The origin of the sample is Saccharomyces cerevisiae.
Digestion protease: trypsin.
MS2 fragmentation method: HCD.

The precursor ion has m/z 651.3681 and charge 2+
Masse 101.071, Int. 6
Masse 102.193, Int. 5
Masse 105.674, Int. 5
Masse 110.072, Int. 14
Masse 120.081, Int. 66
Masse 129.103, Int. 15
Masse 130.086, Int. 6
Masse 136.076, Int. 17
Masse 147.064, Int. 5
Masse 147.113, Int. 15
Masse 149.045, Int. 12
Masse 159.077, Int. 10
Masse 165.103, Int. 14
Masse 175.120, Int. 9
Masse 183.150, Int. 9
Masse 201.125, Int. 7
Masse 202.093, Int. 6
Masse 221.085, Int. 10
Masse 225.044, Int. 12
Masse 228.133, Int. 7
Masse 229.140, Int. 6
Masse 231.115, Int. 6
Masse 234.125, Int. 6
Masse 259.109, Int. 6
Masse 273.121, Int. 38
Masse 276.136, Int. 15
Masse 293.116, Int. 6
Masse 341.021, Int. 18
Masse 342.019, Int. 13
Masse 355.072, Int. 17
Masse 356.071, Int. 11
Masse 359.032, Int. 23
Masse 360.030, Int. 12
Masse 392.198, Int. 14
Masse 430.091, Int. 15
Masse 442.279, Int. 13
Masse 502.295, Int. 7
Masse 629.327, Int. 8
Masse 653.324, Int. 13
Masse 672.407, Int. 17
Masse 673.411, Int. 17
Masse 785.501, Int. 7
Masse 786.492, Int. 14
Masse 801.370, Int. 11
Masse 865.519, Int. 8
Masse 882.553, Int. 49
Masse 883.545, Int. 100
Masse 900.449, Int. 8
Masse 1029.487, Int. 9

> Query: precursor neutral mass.
1300.722 Da, found by subtracting 1.00728 from the m/z and multiplying the difference by 2.

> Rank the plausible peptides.
TGNFPLGIDVLR
ID confidence: 0.99

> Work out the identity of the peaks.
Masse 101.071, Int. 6 unassigned
Masse 102.193, Int. 5 unassigned
Masse 105.674, Int. 5 unassigned
Masse 110.072, Int. 14 unassigned
Masse 120.081, Int. 66 F immonium
Masse 129.103, Int. 15 unassigned
Masse 130.086, Int. 6 unassigned
Masse 136.076, Int. 17 unassigned
Masse 147.064, Int. 5 unassigned
Masse 147.113, Int. 15 unassigned
Masse 149.045, Int. 12 unassigned
Masse 159.077, Int. 10 b2
Masse 165.103, Int. 14 unassigned
Masse 175.120, Int. 9 y1
Masse 183.150, Int. 9 unassigned
Masse 201.125, Int. 7 unassigned
Masse 202.093, Int. 6 unassigned
Masse 221.085, Int. 10 unassigned
Masse 225.044, Int. 12 unassigned
Masse 228.133, Int. 7 unassigned
Masse 229.140, Int. 6 unassigned
Masse 231.115, Int. 6 unassigned
Masse 234.125, Int. 6 unassigned
Masse 259.109, Int. 6 unassigned
Masse 273.121, Int. 38 b3
Masse 276.136, Int. 15 unassigned
Masse 293.116, Int. 6 unassigned
Masse 341.021, Int. 18 unassigned
Masse 342.019, Int. 13 unassigned
Masse 355.072, Int. 17 unassigned
Masse 356.071, Int. 11 unassigned
Masse 359.032, Int. 23 unassigned
Masse 360.030, Int. 12 unassigned
Masse 392.198, Int. 14 unassigned
Masse 430.091, Int. 15 unassigned
Masse 442.279, Int. 13 unassigned
Masse 502.295, Int. 7 y4
Masse 629.327, Int. 8 unassigned
Masse 653.324, Int. 13 unassigned
Masse 672.407, Int. 17 y6
Masse 673.411, Int. 17 unassigned
Masse 785.501, Int. 7 unassigned
Masse 786.492, Int. 14 unassigned
Masse 801.370, Int. 11 unassigned
Masse 865.519, Int. 8 y8-NH3
Masse 882.553, Int. 49 y8
Masse 883.545, Int. 100 unassigned
Masse 900.449, Int. 8 unassigned
Masse 1029.487, Int. 9 unassigned

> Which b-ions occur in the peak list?
b2 and b3.

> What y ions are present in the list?
y1, y4, y6 and y8.

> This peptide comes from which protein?
ATPase expression protein 2, mitochondrial (AEP2, P22136), residues 464 to 475.